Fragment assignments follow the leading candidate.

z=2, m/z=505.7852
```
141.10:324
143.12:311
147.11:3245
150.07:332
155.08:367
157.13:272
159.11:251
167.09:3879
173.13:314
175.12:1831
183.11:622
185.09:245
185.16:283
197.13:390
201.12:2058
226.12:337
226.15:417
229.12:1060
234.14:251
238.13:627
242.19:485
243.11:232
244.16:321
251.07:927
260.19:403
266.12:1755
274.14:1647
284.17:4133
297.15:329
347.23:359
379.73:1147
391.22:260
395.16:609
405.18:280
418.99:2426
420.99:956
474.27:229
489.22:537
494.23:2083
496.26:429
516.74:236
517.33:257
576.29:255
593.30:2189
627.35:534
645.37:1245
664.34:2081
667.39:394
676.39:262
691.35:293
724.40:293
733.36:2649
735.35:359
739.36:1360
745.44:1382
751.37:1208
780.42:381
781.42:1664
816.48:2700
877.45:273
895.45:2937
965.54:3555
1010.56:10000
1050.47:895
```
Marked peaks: 147.11 (y1 +K) | 260.19 (y2 +I) | 347.23 (y3 +S) | 517.33 (y5 +VA) | 745.44 (y7 +EV) | 816.48 (y8 +A) | 266.12 (b2 +H[+57.0215]A) | 395.16 (b3 +E) | 494.23 (b4 +V) | 593.30 (b5 +V) | 297.15 (b5^2) | 664.34 (b6 +A) | 751.37 (b7 +S) | 242.19 (y2-H2O) | 201.12 (y4-NH3^2) | 733.36 (b7-H2O) | 167.09 (a1) | 238.13 (a2) | 1010.56 (p)
Putative IDs:
1. H[+57.0215]AEVVASIK, probability 0.50
2. [+57.0215]-HAEVVASIK, probability 0.35
Too few site-determining ions to place the modification firmly.
Source protein: Na(+)/H(+) exchange regulatory cofactor NHE-RF2 (NHERF2, Q15599)

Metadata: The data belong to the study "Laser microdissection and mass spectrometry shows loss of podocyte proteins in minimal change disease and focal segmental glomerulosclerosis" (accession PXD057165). The sample comes from Homo sapiens. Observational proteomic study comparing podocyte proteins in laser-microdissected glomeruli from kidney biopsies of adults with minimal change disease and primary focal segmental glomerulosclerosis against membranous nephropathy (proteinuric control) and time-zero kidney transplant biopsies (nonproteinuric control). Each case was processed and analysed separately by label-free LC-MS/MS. The protein sample was treated with trypsin for digestion. The instrument in this experiment was Q Exactive.